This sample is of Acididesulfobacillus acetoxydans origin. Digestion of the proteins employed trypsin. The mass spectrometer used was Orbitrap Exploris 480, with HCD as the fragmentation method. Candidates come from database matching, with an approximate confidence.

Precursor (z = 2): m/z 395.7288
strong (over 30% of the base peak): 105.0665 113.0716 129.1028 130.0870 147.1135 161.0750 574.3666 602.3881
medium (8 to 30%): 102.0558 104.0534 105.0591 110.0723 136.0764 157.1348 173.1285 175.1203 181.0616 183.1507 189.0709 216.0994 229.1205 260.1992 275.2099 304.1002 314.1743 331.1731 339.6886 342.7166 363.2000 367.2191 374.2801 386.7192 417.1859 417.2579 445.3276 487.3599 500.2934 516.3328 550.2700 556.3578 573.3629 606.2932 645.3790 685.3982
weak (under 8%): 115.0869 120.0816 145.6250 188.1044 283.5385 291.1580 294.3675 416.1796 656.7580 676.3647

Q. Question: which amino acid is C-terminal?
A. Residue: lysine (K).

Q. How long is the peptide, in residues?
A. It has 7 residues.

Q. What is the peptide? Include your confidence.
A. GMDLVKK
Confidence in the match: 99%
Lower-ranked matches: n/a

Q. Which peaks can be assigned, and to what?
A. 104.0534 Imm-M, 129.1028 y1-H2O, 130.0870 y1-NH3, 147.1135 y1, 161.0750 a2, 189.0709 b2, 275.2099 y2, 304.1002 b3, 367.2191 y6++, 374.2801 y3, 386.7192 precursor-H2O++, 417.1859 b4, 487.3599 y4, 602.3881 y5

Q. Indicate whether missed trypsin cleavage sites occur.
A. The sequence shows 1: after K6.

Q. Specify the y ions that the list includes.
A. y1, y2, y3, y4, y5 and y6.

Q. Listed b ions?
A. b2, b3 and b4.